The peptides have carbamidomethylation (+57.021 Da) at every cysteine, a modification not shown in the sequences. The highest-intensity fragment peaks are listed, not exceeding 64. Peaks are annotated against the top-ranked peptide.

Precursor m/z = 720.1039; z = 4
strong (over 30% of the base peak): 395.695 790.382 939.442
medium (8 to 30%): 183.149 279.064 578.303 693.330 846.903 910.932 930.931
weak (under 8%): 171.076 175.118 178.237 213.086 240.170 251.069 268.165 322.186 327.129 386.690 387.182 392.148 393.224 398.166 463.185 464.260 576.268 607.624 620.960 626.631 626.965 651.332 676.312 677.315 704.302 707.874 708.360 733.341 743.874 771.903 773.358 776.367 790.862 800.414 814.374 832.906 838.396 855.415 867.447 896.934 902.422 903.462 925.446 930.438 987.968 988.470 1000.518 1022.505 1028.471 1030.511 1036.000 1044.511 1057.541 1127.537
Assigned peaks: {"175.118": "y1 +R", "322.186": "y2 +F", "393.224": "y3 +A", "464.260": "y4 +A", "578.303": "y5 +N", "693.330": "y6 +D", "790.382": "y7 +P", "395.695": "y7^2+", "903.462": "y8 +I", "1000.518": "y9 +P", "1057.541": "y10 +G", "279.064": "b2 +DM(+31.99)", "392.148": "b3 +L", "463.185": "b4 +A", "576.268": "b5 +L", "677.315": "b6 +T", "814.374": "b7 +H", "1028.471": "b9 +VD", "1127.537": "b10 +V", "676.312": "b12^2+ +SH", "733.341": "b13^2+ +N", "846.903": "b15^2+ +NL", "910.932": "b16^2+ +Q", "607.624": "b16^3+", "939.442": "b17^2+ +G", "626.631": "b17^3+", "987.968": "b18^2+ +P", "1044.511": "b19^2+ +I", "773.358": "y7-NH3", "386.690": "y7-H2O^2+", "387.182": "y7-NH3^2+", "838.396": "b15-NH3^2+", "902.422": "b16-NH3^2+", "930.438": "b17-H2O^2+", "930.931": "b17-NH3^2+", "1036.000": "b19-NH3^2+", "251.069": "a2", "213.086": "int(PD)", "268.165": "int(GPI)", "327.129": "int(PDN)", "398.166": "int(PDNA)", "626.965": "b17^3+ 13C", "988.470": "b18^2+ 13C"}
Putative peptide: DM(+31.99)LALTHVDVSHNNLQGPIPDNAAFR
Assignment confidence: probable, 85%
Not ruled out: something else (outside chance, 15%)
Modified residues: dioxidation on M2
Molecular formula: C123H193N37O41S
Calculated mass: 2876.3875 Da
Neutral mass: 2876.386 Da

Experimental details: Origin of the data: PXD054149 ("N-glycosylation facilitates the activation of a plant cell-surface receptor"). The origin of the sample is Arabidopsis thaliana. The study investigates how N-glycosylation of the plant receptor kinase MIK2 promotes recognition of SCOOP peptides and co-receptor BAK1 binding. MIK2-HA was immunopurified from transgenic Arabidopsis seedlings and its N-glycosylation sites were mapped by LC-MS/MS; a single run is provided. The sample: material: seedlings, MIK2-HA gel band; genotype: 35S::MIK2-HA overexpression; time: 2 weeks; medium: 1/2 MS plates; extract: anti-HA immunoprecipitation, in-gel trypsin digest. Protein cleavage by trypsin. Peptides were fragmented with HCD and the spectra were recorded on Orbitrap Fusion Lumos.